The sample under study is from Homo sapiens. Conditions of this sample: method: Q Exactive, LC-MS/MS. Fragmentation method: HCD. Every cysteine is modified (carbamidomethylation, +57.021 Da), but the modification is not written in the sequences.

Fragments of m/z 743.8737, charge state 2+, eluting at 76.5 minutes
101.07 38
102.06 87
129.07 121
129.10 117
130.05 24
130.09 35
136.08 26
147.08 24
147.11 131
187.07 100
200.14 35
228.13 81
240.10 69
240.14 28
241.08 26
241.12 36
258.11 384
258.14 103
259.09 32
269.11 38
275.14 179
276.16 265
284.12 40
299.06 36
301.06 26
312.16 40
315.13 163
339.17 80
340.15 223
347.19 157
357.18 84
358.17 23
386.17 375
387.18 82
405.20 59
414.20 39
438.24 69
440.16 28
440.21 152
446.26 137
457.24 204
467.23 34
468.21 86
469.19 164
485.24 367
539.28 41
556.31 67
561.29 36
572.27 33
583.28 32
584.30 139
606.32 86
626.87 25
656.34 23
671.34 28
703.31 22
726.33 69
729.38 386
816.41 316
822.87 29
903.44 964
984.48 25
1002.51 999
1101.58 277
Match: AGEQVVSSPADVAEK [99%]
Modifications: none
Chemical formula: C62H103N17O25
Theoretical neutral mass: 1485.7311 Da
Precursor error: +1.2 ppm
Protein match: 3-hydroxyisobutyrate dehydrogenase, mitochondrial (HIBADH, P31937)
Location: 81-95
Species: Homo sapiens
Residues the ladder does not order: A1-G2, P9-A10
Peaks accounted for: 101.07 is a2 | 102.06 is imm E | 129.07 is b2 | 129.10 is y1-H2O | 130.09 is y1-NH3 | 147.11 is y1 | 187.07 is int(GE) | 200.14 is int(QV-CO) | 228.13 is int(QV) | 240.10 is b3-H2O | 258.11 is b3 | 258.14 is y2-H2O | 276.16 is y2 | 284.12 is int(PAD) | 315.13 is int(GEQ) | 339.17 is int(EQV-H2O) | 347.19 is y3 | 357.18 is int(EQV) | 358.17 is a4 | 386.17 is b4 | 414.20 is int(GEQV) | 446.26 is y4 | 457.24 is a5 | 467.23 is b5-H2O | 468.21 is b5-NH3 | 485.24 is b5 | 556.31 is a6 | 561.29 is y5 | 583.28 is int(PADVAE) | 584.30 is b6 | 606.32 is y12-H2O^2+ | 671.34 is b7 | 729.38 is y7 | 816.41 is y8 | 903.44 is y9 | 1002.51 is y10 | 1101.58 is y11